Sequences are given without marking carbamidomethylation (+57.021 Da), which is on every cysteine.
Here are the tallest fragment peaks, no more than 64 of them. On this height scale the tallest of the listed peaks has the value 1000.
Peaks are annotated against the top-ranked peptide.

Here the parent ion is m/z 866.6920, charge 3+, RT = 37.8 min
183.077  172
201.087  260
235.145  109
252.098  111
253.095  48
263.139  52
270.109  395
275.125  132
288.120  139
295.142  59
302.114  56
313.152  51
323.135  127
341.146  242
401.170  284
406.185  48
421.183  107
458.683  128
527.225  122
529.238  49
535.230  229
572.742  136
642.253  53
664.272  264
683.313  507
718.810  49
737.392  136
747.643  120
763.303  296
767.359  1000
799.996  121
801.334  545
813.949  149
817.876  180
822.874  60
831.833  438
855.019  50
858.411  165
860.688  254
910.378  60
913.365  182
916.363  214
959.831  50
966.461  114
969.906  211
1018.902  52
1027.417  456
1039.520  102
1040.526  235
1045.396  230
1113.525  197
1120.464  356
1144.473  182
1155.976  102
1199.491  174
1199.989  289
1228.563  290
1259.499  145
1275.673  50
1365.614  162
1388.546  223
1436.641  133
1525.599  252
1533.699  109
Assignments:
ion	m/z
y3	406.19
y4	535.23
y5	664.27
y6	801.33
y6²⁺	401.17
y7	916.36
y7²⁺	458.68
y8	1045.40
y9	1144.47
y9²⁺	572.74
y10	1259.50
y11	1388.55
y12	1525.60
y12²⁺	763.30
y13²⁺	831.83
y14²⁺	913.37
y15²⁺	969.91
y16²⁺	1027.42
y17²⁺	1120.46
y18²⁺	1155.98
y19²⁺	1199.49
y19³⁺	800.00
b2	201.09
b3	288.12
y16-NH3²⁺	1018.90
b2-H2O	183.08
b3-H2O	270.11
b4-H2O	341.15
b5-H2O	527.23
b6-H2O	642.25
precursor-H2O³⁺	860.69
int DH	253.10
int HH	275.13
int WD	302.11
int DLYH	529.24
y19²⁺+i	1199.99
Suggested sequence: EASAWDLYHHEDVEDHEECAR, confident, 99%
Chemical formula: C109H152N32O41S
Monoisotopic mass: 2597.0513 Da
Error: +1.1 ppm
Share of listed intensity explained: 62%
Bond coverage: 17 of 20
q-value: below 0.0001
Protein match: RNA polymerase sigma-70 region 2 domain-containing protein (MXAN_1510, Q1DC61)
Residues whose order the peaks leave open: E1-A2, C19-R21

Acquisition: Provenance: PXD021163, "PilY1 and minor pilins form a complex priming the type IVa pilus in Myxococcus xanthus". The origin of the sample is Myxococcus xanthus DK 1622. Experimental condition: strain: DK1622 derivative. The protease used was trypsin. The instrument in this experiment was Q Exactive.